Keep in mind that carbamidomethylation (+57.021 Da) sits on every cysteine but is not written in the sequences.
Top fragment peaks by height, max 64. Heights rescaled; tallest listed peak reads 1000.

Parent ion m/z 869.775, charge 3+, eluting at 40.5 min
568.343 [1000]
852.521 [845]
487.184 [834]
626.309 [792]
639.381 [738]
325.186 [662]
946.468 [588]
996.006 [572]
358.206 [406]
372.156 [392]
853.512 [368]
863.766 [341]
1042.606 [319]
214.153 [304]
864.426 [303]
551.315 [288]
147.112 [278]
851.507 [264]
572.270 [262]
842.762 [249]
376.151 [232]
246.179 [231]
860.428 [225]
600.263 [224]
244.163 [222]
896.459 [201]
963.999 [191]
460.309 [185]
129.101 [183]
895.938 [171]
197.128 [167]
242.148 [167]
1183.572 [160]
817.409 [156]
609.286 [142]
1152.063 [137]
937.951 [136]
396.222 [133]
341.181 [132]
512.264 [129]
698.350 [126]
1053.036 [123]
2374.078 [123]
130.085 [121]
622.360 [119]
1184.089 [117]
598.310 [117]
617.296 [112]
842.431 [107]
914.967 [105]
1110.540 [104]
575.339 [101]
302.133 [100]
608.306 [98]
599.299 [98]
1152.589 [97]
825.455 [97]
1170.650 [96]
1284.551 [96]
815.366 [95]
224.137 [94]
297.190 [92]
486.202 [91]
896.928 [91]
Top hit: QLM(ox)DIVTASSNNM(ox)QPEKLDTLVK
Estimated confidence: confident
Next best: none in contention
Modifications: oxidation on M3 and oxidation on M13; Formula: C109H187N29O40S2; Calculated monoisotopic mass: 2606.2932 Da; Intensity explained: 46%
Peak annotations: 147.112: y1+ +K | 246.179: y2+ +V | 460.309: y4+ +TL | 575.339: y5+ +D | 1042.606: y9+ | 1170.650: y10+ +Q | 860.428: y15++ | 895.938: y16++ +A | 946.468: y17++ +T | 996.006: y18++ +V | 1183.572: y21++ +M(ox)DI | 242.148: b2+ +QL | 617.296: b5+ +M(ox)DI | 817.409: b7+ +VT | 129.101: y1-H2O+ | 130.085: y1-NH3+ | 937.951: y17-NH3++ | 963.999: y18-CH4SO++ | 224.137: b2-H2O+ | 325.186: b3-CH4SO+ | 372.156: b3-NH3+ | 486.202: b4-H2O+ | 487.184: b4-NH3+ | 600.263: b5-NH3+ | 698.350: b6-H2O+ | 214.153: a2+ | 863.766: prec-H2O+++ | 376.151: int(LM(ox)D)

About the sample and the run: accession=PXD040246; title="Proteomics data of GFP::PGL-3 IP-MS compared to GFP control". The biological source of the sample is Caenorhabditis elegans. Conditions of this sample: material: embryos; treatment: heat stress (26 °C); extract: GFP-Trap immunoprecipitation. The protein sample was treated with trypsin for digestion. The mass spectrometer used was Orbitrap Exploris 480, with HCD as the fragmentation method.